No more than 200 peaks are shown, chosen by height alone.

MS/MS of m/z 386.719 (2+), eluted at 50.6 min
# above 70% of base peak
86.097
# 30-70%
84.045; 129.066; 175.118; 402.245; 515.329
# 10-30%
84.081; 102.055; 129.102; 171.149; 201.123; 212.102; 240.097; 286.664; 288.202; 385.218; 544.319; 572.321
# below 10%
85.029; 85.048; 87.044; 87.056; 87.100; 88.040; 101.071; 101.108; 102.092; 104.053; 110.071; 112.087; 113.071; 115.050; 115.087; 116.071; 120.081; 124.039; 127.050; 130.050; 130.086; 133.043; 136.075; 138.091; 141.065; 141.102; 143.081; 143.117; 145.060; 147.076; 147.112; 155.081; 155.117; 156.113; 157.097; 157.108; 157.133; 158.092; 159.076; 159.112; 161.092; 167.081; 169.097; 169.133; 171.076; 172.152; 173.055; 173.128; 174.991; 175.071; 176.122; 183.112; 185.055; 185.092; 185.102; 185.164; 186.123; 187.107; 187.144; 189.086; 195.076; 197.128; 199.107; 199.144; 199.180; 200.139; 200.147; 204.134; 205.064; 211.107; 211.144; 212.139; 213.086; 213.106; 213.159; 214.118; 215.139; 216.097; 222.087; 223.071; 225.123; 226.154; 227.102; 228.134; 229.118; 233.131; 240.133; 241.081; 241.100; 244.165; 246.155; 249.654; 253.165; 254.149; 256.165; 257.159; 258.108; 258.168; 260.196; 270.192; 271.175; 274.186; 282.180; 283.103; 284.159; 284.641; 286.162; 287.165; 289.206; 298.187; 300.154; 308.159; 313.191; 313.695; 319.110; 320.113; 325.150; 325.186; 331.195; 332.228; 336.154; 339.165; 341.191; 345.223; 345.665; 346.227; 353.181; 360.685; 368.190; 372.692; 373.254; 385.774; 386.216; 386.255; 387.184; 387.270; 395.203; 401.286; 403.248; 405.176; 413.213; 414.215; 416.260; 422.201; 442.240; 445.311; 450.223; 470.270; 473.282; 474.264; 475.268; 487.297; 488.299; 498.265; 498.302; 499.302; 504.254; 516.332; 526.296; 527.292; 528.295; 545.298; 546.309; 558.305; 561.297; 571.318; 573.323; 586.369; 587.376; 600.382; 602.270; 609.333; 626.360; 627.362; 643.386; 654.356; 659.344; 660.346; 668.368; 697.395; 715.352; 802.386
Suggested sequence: LDAAGGLR (99%)
Modifications: none
Calculated monoisotopic mass: 771.4239 Da
Share of listed intensity explained: 31%
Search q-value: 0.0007
Protein match: Aspartate dehydrogenase domain-containing protein (ASPDH, A6ND91)
Location: 137-144
Species: Homo sapiens
Precursor neutral mass: 771.423 Da
Annotation:
mz,ion
86.10,imm. L/I
87.10,imm. L/I M+1
88.04,imm. D
112.09,imm. R-NH3
157.11,y1-H2O
158.09,y1-NH3
175.12,y1
176.12,y1 M+1
201.12,a2
211.11,b2-H2O
228.13,internal GGL
229.12,b2
258.11,internal DAA
270.19,y2-H2O
271.18,y2-NH3
288.20,y2
289.21,y2 M+1
300.15,b3
345.22,y3
353.18,b4-H2O
402.25,y4
403.25,y4 M+1
473.28,y5
527.29,y6-NH3
528.30,y6-NH3 M+1
544.32,y6
659.34,y7
660.35,y7 M+1
Apparently also in the isolation window: M(+15.99)IPSLC(+57.02)THGK (3+, m/z 387.19): y1 147.11, y2 204.13, y3 341.19, y4 442.24, y5 602.27, y6 715.35, y7 802.39

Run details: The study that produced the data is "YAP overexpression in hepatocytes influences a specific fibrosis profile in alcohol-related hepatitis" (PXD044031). The analysed material came from Homo sapiens. Sample conditions: material: liver tissue; extract: insoluble fraction (RIPA pellet re-extraction). Digestion of the proteins employed trypsin. Mass spectrometer Q Exactive Plus, fragmentation HCD.